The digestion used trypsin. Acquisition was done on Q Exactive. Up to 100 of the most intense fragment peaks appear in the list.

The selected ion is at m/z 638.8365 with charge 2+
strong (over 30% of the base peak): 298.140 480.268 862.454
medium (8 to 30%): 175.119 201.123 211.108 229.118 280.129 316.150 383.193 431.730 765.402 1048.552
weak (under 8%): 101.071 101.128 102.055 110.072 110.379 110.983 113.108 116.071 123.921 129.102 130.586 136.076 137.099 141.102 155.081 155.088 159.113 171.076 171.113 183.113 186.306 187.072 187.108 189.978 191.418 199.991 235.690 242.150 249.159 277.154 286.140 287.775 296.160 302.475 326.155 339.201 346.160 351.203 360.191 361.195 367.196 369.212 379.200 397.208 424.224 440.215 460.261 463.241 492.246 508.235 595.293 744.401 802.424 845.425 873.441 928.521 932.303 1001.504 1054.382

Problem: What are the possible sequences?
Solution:
#1 EVSVPGLDPAHR (0.99)

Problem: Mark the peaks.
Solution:
175.12 → y_1 +R
480.27 → y_4 +PAH
595.29 → y_5 +D
765.40 → y_7 +GL
862.45 → y_8 +P
431.73 → y_8^2
1048.55 → y_10 +SV
229.12 → b_2 +EV
316.15 → b_3 +S
463.24 → y_4-17
845.43 → y_8-17
211.11 → b_2-18
298.14 → b_3-18
397.21 → b_4-18
102.06 → a_1
201.12 → a_2
155.08 → int(PG)
159.11 → int(VS-28)
171.11 → int(GL)
187.11 → int(VS)
286.14 → int(GLD)
383.19 → int(PGLD)
110.07 → H immonium